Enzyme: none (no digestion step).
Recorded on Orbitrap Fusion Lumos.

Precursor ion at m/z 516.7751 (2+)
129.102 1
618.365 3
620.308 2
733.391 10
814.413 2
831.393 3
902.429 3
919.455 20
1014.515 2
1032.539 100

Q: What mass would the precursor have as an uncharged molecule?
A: Taking the proton mass 1.00728 off the m/z and then multiplying by 2 gives 1031.536 Da.

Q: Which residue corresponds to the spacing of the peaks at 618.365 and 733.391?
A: The residue mass of aspartate (D) is 115.027, which matches the gap of 115.026.

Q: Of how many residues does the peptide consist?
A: The peptide is 9 residues long.

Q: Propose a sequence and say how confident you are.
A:
1. LADDRSRSL - very high, 99%

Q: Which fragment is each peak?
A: 618.365 y5, 733.391 y6, 919.455 y8, 814.413 b7, 831.393 y7-NH3, 902.429 y8-NH3, 1032.539 precursor

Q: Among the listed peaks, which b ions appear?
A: b7.